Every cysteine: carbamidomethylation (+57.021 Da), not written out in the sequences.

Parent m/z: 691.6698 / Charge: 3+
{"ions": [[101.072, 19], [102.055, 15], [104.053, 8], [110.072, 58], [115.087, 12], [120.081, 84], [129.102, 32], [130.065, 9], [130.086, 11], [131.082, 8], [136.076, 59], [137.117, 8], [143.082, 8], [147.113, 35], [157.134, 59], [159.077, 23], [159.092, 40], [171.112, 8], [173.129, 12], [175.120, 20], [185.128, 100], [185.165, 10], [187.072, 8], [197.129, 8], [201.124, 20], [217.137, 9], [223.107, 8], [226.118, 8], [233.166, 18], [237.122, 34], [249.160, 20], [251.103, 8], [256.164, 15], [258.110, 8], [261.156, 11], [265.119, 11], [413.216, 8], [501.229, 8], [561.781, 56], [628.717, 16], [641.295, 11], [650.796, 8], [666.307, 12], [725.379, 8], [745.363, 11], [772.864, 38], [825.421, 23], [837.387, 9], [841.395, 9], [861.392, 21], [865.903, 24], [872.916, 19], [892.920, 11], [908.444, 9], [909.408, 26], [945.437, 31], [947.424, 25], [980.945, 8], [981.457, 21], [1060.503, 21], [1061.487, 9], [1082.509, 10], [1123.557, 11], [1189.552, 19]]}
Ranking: {"LAASGEGGLQELSGHFENQ(deam)K": "toss-up, 60%", "LAASGEGGLQELSGHFEN(deam)QK": "long shot, 35%"}
Protein match: Drebrin (DBN1, Q16643) | Residues: 43-62 | Protein's organism: Homo sapiens | Neutral mass: 2071.988 Da
Fragment ions, taking the likeliest candidate: 147.113 is y1 | 666.307 is y5 | 947.424 is y8 | 1060.503 is y9 | 1189.552 is y10 | 772.864 is y14^2 | 837.387 is y15^2 | 865.903 is y16^2 | 909.408 is y17^2 | 185.128 is b2 | 256.164 is b3 | 129.102 is y1-H2O | 130.086 is y1-NH3 | 501.229 is y4-H2O | 650.796 is y11-NH3^2 | 157.134 is a2 | 115.087 is AA-CO internal | 131.082 is AS-CO internal | 143.082 is AA internal | 159.077 is AS internal | 171.112 is GL internal | 173.129 is LS-CO internal | 187.072 is GE internal | 201.124 is LS internal | 258.110 is QE internal | 101.072 is immonium Q | 102.055 is immonium E | 110.072 is immonium H | 120.081 is immonium F

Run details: This sample is of Homo sapiens origin. Conditions of this sample: material: formalin-fixed paraffin-embedded tumor tissue; clinical group: diffuse large B-cell lymphoma; mixed: patient tumor and super-SILAC cell line standard; extract: tryptic peptides, strong anion exchange fractionation. Cleaved with trypsin. Precursors were fragmented using HCD.